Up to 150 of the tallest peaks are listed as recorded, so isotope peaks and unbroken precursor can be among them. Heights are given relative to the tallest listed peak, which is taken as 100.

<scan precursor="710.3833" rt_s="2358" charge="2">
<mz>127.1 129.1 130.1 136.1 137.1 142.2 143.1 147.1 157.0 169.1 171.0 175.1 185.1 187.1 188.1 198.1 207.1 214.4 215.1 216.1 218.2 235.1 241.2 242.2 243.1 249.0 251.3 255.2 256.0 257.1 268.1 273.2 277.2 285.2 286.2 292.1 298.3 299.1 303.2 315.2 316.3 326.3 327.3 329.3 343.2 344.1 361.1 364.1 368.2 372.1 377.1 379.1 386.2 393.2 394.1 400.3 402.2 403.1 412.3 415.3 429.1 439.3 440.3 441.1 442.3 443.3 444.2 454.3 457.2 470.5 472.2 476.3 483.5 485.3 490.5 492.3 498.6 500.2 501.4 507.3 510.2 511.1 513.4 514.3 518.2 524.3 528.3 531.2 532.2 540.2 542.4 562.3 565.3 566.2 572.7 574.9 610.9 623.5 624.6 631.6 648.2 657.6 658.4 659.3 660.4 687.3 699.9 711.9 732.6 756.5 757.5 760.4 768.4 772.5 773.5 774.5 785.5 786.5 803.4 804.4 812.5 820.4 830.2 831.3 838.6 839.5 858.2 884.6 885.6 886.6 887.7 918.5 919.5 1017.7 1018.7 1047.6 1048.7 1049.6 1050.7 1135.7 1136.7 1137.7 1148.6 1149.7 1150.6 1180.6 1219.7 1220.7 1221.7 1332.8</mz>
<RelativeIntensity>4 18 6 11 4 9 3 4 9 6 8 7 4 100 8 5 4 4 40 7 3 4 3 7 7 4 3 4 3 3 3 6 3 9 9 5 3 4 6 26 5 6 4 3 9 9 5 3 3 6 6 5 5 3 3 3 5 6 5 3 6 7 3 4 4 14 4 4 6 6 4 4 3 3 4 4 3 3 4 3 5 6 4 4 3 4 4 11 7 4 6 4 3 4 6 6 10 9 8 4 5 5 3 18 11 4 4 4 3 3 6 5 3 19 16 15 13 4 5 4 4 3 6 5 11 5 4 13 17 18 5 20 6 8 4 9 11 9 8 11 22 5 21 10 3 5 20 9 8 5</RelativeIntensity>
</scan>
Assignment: GVQSYLLQEVQR, probability 0.99
Precursor error: +0.2 ppm | Explained intensity: 18% | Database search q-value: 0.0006 | Protein match: DNA-directed RNA polymerase subunit beta' (rpoC, B8I5N3) | Location: 1021-1032 | Taxon: Ruminiclostridium cellulolyticum | Order taken from the database: G1-V2
Explained peaks: y1 +R (175.1) | y2 +Q (303.2) | y3 +V (402.2) | y4 +E (531.2) | y5 +Q (659.3) | y6 +L (772.5) | y7 +L (885.6) | y7(2+) (443.3) | y8 +Y (1048.7) | y9 +S (1135.7) | b2 +GV (157.0) | b3 +Q (285.2) | y2-NH3 (286.2) | y4-H2O (513.4) | b3-NH3 (268.1) | b5-NH3 (518.2) | a2 (129.1) | a5 (507.3) | immonium Y (136.1) | y8 M+1 (1049.6)

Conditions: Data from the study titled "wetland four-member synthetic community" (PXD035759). Conditions of this sample: organism: Ruminiclostridium cellulolyticum + Desulfovibrio vulgaris + Methanospirillum hungatei + Methanosaeta concilii; strain: H10 + Hildenborough + JF-1 + GP6; material: cells (quad-culture cell pellet); medium: modified VM medium with 10 g/L cellulose. Cleaved with trypsin. Data were collected with HCD fragmentation on LTQ Orbitrap Elite. The fragment scans are low resolution (about ±0.5 m/z).